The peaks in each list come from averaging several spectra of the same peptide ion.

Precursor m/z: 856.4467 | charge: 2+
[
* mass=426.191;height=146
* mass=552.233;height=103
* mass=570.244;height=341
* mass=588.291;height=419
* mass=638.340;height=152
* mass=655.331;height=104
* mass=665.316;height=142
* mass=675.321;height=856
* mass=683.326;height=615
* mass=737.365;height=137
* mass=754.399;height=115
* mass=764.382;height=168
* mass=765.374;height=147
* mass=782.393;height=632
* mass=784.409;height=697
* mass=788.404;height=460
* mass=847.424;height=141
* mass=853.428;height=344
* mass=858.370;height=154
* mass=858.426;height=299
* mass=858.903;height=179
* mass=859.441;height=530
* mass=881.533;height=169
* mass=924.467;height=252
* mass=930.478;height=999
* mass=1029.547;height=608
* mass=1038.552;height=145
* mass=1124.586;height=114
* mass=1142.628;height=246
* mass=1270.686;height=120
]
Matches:
- GSPEAQLVAAISPEGASK [almost certain]
PTMs: none
Formula: C73H122N20O27
Theoretical neutral mass: 1710.8788 Da
Bonds covered: 9 of 17
Ions assigned: 426.191 [internal PEAQ], 552.233 [b6-H2O], 570.244 [b6], 588.291 [y6], 638.340 [internal PEAQLV], 655.331 [a7], 665.316 [b7-H2O], 675.321 [y7], 683.326 [b7], 754.399 [a8], 764.382 [b8-H2O], 765.374 [b8-NH3], 782.393 [b8], 784.409 [y16(2+)], 788.404 [y8], 847.424 [parent-H2O(2+)], 853.428 [b9], 859.441 [y9], 924.467 [b10], 930.478 [y10], 1029.547 [y11], 1124.586 [b12], 1142.628 [y12], 1270.686 [y13]

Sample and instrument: Biological source: Zea mays. Peptide fragmentation: CID.